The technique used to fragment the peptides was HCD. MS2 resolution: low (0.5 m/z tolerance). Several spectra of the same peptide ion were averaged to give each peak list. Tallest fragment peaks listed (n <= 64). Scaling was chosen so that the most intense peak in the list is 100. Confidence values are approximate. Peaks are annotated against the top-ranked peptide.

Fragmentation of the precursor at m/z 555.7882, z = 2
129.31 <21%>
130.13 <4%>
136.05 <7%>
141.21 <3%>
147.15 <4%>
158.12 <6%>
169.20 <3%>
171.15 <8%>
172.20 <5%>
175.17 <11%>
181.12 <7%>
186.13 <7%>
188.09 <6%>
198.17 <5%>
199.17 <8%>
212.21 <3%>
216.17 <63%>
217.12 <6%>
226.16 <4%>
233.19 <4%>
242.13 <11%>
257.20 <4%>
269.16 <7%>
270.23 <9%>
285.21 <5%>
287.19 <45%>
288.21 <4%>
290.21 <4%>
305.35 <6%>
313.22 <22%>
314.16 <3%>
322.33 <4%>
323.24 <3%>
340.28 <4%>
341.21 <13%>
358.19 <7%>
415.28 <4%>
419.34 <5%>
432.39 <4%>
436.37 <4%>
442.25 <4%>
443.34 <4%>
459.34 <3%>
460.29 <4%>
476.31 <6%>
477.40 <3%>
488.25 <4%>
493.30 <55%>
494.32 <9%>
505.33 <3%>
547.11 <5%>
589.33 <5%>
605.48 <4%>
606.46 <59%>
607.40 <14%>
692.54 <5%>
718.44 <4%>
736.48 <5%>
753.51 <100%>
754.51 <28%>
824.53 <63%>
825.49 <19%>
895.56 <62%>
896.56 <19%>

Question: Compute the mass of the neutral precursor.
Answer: 1109.562 Da, which is the difference m/z − 1.00728 multiplied by 2.

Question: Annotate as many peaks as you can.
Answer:
175.17	y_1 +R
322.33	y_2 +F
436.37	y_3 +N
493.30	y_4 +G
606.46	y_5 +L
753.51	y_6 +F
824.53	y_7 +A
895.56	y_8 +A
216.17	b_2 +TN
287.19	b_3 +A
358.19	b_4 +A
505.33	b_5 +F
158.12	y_1-NH3
419.34	y_3-NH3
476.31	y_4-NH3
589.33	y_5-NH3
736.48	y_6-NH3
198.17	b_2-H2O
199.17	b_2-NH3
269.16	b_3-H2O
270.23	b_3-NH3
340.28	b_4-H2O
341.21	b_4-NH3
488.25	b_5-NH3
188.09	a_2
494.32	y_4 isotope
607.40	y_5 isotope
754.51	y_6 isotope
825.49	y_7 isotope
896.56	y_8 isotope

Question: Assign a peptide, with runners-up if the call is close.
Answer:
- TNAAFLGNFR (high)

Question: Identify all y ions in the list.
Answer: y1, y2, y3, y4, y5, y6, y7 and y8.

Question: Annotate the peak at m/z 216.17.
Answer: m/z 216.17 is assigned as b_2, that is, the first 2 residues (TN), charge 1+.